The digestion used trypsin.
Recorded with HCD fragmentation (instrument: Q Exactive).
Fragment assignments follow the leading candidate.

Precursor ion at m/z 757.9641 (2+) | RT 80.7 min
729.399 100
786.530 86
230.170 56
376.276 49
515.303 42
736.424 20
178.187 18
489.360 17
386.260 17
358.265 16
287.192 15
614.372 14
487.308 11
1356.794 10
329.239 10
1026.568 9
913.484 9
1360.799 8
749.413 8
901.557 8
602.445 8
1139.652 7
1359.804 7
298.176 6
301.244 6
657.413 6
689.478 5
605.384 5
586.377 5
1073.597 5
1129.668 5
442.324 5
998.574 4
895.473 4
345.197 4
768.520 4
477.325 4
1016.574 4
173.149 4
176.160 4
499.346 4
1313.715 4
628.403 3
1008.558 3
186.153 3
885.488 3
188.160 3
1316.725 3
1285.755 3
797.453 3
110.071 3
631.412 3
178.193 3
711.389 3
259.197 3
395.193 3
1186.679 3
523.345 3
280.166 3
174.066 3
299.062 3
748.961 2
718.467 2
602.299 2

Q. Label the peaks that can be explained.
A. y(1)+ +K(+229.16) = 376.276 | y(2)+ +I = 489.360 | y(3)+ +L = 602.445 | y(4)+ +S = 689.478 | y(5)+ +P = 786.530 | y(6)+ +D = 901.557 | y(8)+ +EV = 1129.668 | b(1)+ +(+229.16)-G = 287.192 | b(2)+ +V = 386.260 | b(3)+ +E = 515.303 | b(4)+ +V = 614.372 | b(5)+ +D = 729.399 | b(7)+ +PS = 913.484 | b(8)+ +L = 1026.568 | b(9)+ +I = 1139.652 | y(5)-H2O+ = 768.520 | b(5)-H2O+ = 711.389 | b(7)-H2O+ = 895.473 | b(8)-H2O+ = 1008.558 | a(1)+ = 259.197 | a(2)+ = 358.265 | a(3)+ = 487.308 | a(4)+ = 586.377 | a(7)+ = 885.488 | a(8)+ = 998.574 | precursor-H2O++ = 748.961 | PSL-H2O internal = 280.166 | PSL internal = 298.176 | tag ion = 230.170

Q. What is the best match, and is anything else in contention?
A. (+229.16)-GVEVDPSLIK(+229.16)
ID confidence: 99%
Lower-ranked matches: n/a

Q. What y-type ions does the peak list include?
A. y1, y2, y3, y4, y5, y6 and y8.

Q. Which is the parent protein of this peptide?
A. Dynamin-like GTPase OPA1, mitochondrial (OPA1, O60313), residues 825 to 834.

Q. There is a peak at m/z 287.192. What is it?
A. m/z 287.192 = b(1)+; the first residue (G), charge 1+.